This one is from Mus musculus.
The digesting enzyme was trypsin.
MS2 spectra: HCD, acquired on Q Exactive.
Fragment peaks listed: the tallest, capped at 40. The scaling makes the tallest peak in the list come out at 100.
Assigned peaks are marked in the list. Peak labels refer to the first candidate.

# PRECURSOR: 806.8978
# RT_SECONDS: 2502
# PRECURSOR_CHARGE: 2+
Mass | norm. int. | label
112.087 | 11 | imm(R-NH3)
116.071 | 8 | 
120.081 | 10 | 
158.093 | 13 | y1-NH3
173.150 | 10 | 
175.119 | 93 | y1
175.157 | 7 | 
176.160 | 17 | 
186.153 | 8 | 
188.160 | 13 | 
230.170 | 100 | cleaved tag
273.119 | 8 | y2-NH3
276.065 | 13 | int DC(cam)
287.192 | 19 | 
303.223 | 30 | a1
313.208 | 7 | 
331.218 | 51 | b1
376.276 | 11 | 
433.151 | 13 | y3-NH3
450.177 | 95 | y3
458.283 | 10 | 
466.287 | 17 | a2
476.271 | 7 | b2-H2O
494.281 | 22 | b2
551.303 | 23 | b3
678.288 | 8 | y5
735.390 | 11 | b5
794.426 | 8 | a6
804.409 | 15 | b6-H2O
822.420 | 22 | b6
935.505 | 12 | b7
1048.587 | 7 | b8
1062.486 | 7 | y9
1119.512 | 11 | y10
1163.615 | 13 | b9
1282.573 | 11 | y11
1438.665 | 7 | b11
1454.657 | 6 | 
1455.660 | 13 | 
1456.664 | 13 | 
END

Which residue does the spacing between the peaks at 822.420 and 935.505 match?
The gap amounts to 113.085; the matching residue is leucine or isoleucine (L/I) at residue mass 113.084.

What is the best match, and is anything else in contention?
(tmt)-TYGPSSILDC(cam)DR
Confidence in the match: 99%

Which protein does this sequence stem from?
Ubiquitin carboxyl-terminal hydrolase 2 (Usp2, O88623), residues 65 to 76.

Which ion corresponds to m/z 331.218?
The ion b1 accounts for m/z 331.218: the first residue (T), charge 1+.

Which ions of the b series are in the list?
b1, b2, b3, b5, b6, b7, b8, b9 and b11.